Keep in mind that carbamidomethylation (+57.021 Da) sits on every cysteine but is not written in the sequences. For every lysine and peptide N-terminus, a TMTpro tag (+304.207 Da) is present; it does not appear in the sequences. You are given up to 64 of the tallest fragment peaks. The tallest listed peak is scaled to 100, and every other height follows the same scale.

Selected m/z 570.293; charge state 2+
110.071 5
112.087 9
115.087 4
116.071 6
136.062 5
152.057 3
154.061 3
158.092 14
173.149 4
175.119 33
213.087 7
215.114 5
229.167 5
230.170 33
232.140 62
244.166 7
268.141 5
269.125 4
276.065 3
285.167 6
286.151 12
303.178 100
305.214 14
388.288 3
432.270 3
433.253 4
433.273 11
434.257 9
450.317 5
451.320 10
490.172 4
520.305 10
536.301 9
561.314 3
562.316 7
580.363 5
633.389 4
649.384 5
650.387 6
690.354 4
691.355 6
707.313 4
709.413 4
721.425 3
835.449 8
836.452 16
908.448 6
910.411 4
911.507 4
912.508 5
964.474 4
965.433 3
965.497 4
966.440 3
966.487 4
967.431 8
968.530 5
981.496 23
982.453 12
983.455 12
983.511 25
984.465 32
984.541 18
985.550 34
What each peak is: 175.119 (y1 +R); 232.140 (y2 +G); 707.313 (y6); 433.273 (b1 +Q); 520.305 (b2 +S); 633.389 (b3 +L); 908.448 (b5 +CD); 158.092 (y1-17); 215.114 (y2-17); 490.172 (y4-17); 112.087 (imm. R-17); 305.214 (tag ion)
Ranked matches:
1) QSLCDGR | 98%
Molecular formula: C39[13C]7H79N13[15N]2O16S
Backbone bonds with an ion: 5 of 6
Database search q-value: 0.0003
From protein: Laminin subunit alpha-4 (LAMA4, Q16363)
Protein's organism: Homo sapiens
Observed mass: 1138.571 Da
Residues whose order the peaks leave open: C4-D5

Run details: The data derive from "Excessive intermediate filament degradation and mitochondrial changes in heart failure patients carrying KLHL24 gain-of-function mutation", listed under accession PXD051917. Sample origin: Homo sapiens. Cardiomyocytes were lysed in SDS, reduced, alkylated, digested with trypsin, labelled with TMTpro, pooled and split into 20 high-pH fractions. FFPE heart tissue was digested label-free. Both were run on nanoLC C18 with Orbitrap Exploris 480 DDA. The enzyme used for digestion was trypsin. Mass spectrometer Orbitrap Exploris 480, fragmentation HCD.